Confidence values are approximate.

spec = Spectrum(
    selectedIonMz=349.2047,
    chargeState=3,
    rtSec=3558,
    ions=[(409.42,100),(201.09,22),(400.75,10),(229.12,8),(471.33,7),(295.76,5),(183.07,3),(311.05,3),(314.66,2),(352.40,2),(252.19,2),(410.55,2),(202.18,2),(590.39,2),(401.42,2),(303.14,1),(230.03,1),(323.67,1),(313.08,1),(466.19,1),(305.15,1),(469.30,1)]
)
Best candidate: DLNLSSIKR
ID confidence: confident
Lower-ranked matches: none close
Theoretical neutral mass: 1044.5928 Da; Precursor mass error: -0.5 ppm; Matched intensity: 78%; Cleavages seen: 4 of 8; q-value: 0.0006; Protein match: Cytochrome b (cob, P05501); Residues: 379-387; Species: Schizosaccharomyces pombe; Precursor neutral mass: 1044.592 Da; Order not fixed by the main ion series: S5-R9
Annotated peaks:
- 201.09: a2
- 229.12: b2
- 295.76: y5²⁺
- 311.05: y8³⁺
- 352.40: y6²⁺
- 409.42: y7²⁺

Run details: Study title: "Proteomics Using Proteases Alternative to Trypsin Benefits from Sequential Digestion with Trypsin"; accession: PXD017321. Organism of origin: Schizosaccharomyces pombe OY26. Sample details: strain: oy26; material: whole cell lysate; extract: in-gel digest with AspN. The peptides result from digestion with Asp-N. Mass spectrometer LTQ Orbitrap Elite, fragmentation CID. Fragment tolerance: 0.5 m/z.